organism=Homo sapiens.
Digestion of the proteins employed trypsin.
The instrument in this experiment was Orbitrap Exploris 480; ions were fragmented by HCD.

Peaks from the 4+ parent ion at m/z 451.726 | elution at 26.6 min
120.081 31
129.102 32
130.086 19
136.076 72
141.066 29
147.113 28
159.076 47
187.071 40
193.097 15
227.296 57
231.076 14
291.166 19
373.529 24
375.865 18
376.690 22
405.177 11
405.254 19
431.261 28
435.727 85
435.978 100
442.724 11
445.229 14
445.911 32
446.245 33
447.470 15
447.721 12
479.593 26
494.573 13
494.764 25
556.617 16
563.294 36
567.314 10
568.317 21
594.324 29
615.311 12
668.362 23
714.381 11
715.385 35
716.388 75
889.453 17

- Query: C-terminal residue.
  K, that is, lysine.

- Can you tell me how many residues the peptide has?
  The peptide has 16 residues.

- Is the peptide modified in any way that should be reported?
  Affirmative: oxidation on M1.

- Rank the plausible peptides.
  M[+15.9949]GYTPLHVASHYGNIK [99%]

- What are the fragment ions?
  129.102 -> y1-H2O; 130.086 -> y1-NH3; 136.076 -> imm Y; 141.066 -> b2-CH4SO; 147.113 -> y1; 375.865 -> y10(3+); 405.177 -> b4-CH4SO; 431.261 -> y4; 435.727 -> precursor-CH4SO(4+); 435.978 -> precursor-CH4SO(4+) M+1; 445.229 -> y8(2+); 445.911 -> y12(3+); 446.245 -> y12(3+) M+1; 447.470 -> precursor-NH3(4+); 447.721 -> precursor-NH3(4+) M+1; 479.593 -> y13(3+); 494.764 -> y9(2+); 563.294 -> y10(2+); 594.324 -> y5; 615.311 -> b6-CH4SO; 668.362 -> y12(2+); 889.453 -> y8

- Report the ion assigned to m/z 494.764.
  That peak, m/z 494.764, is y9(2+): the last 9 residues (VASHYGNIK), charge 2+.